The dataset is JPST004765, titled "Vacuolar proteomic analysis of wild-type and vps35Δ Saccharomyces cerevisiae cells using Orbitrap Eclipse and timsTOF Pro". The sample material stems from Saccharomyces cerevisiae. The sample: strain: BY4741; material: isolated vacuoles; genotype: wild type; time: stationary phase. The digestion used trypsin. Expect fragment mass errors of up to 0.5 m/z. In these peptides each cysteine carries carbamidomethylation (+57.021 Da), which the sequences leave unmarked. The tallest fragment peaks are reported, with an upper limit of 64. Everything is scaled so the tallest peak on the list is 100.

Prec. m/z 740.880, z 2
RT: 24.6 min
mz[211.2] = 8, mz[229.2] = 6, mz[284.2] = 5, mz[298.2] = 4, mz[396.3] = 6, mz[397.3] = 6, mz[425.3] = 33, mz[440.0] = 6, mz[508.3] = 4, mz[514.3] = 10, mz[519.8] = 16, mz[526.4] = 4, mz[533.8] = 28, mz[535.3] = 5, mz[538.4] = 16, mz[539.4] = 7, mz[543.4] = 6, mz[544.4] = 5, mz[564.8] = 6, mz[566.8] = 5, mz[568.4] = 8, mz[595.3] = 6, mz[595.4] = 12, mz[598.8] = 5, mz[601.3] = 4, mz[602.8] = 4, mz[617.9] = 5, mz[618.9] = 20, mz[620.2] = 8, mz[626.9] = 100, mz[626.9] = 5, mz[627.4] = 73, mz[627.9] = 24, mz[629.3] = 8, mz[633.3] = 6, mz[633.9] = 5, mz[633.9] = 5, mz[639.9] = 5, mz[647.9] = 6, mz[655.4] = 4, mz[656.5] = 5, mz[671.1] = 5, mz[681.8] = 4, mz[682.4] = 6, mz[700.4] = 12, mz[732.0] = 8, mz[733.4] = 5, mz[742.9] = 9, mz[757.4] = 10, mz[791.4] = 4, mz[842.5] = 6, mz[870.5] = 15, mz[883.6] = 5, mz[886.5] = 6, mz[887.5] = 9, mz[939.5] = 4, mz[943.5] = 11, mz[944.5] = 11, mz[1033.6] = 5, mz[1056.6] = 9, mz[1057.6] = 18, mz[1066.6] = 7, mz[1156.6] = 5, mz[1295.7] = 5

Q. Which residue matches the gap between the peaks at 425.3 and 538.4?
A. Gap 113.1: leucine or isoleucine (L/I), residue mass 113.1.

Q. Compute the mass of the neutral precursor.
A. 1479.745 Da, obtained as 2 × (m/z − 1.00728).

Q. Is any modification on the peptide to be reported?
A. No, none.

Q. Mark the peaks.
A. 211.2 b2-H2O, 229.2 b2, 425.3 b4, 519.8 y9-H2O^2, 538.4 b5, 539.4 b5 isotope, 595.4 b6, 626.9 y11^2, 682.4 y6-H2O, 700.4 y6, 732.0 precursor-H2O^2, 886.5 y7, 943.5 y8, 1056.6 y9

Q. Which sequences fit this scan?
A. DLPVLGWTHFQPA - very strong

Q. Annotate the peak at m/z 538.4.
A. What appears at m/z 538.4 is b5, namely the first 5 residues (DLPVL), charge 1+.